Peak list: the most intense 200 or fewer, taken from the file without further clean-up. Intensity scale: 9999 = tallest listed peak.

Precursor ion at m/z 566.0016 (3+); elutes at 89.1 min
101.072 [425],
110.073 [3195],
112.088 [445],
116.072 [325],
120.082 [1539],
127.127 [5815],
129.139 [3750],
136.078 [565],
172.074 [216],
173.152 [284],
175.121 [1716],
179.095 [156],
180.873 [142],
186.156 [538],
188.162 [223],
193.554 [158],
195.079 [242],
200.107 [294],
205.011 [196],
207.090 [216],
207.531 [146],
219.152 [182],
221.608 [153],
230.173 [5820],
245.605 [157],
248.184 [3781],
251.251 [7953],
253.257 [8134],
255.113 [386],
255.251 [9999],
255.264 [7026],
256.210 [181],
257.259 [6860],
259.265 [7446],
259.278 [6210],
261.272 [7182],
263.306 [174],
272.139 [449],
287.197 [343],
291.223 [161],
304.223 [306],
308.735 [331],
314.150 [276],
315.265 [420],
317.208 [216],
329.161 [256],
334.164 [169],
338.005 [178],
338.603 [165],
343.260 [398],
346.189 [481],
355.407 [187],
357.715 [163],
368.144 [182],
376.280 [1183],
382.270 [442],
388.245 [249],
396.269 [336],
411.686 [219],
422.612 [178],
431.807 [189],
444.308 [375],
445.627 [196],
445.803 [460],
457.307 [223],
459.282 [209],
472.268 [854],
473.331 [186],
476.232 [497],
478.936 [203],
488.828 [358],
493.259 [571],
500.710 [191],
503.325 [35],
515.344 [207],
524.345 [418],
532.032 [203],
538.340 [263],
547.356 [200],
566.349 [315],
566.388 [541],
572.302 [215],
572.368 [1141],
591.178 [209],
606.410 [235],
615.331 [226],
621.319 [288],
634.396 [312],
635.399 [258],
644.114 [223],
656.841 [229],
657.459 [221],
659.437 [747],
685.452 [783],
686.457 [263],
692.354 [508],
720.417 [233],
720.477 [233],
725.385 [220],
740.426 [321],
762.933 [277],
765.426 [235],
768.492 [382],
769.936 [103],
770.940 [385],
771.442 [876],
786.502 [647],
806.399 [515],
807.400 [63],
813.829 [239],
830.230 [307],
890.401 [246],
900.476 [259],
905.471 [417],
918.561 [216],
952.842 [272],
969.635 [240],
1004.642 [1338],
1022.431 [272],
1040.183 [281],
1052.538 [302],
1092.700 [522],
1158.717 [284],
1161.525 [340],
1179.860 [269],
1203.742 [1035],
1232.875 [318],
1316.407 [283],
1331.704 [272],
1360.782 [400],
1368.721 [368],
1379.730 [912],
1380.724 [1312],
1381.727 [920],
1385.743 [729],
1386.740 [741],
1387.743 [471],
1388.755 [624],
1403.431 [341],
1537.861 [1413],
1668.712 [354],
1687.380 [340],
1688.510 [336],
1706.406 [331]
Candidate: (+229.16)-GK(+229.16)FVNAQFGNR
Estimated confidence: probable, 90%
Modifications: a TMT 6/10/11-plex tag on the N-terminus and a TMT 6/10/11-plex tag on K2
Elemental formula: C71[13C]8H124N20[15N]2O19
Backbone bonds with an ion: 9 of 10
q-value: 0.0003
Protein match: Sortilin-related receptor (MGAL_10B015520, A0A8B6DU92)
Protein positions: 322-332
Taxon: Mytilus galloprovincialis
Order not shown by the fragments: G9-N10
Fragment annotation: 101.07 is imm. Q; 112.09 is imm. R-NH3; 120.08 is imm. F; 127.13 is reporter; 129.14 is reporter; 175.12 is y_1; 230.17 is intact tag; 272.14 is y_2-NH3; 287.20 is b_1; 329.16 is y_3-NH3; 346.19 is y_3; 396.27 is b_3(2+); 445.80 is b_4(2+); 476.23 is y_4-NH3; 493.26 is y_4; 538.34 is b_6(2+); 621.32 is y_5; 692.35 is y_6; 806.40 is y_7; 807.40 is y_7 13C; 905.47 is y_8; 1004.64 is b_5; 1052.54 is y_9; 1203.74 is b_7

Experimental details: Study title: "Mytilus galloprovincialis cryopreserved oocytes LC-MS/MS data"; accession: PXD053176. Species: Mytilus galloprovincialis. The sample: material: oocytes; multiplexed conditions: seawater control, DMSO 1.5 M, ethylene glycol 1.5 M, each cryoprotectant with flash freezing or monitored slow freezing; fraction: 8. The proteins underwent trypsin digestion. Tandem mass spectra were obtained on LTQ Orbitrap Elite.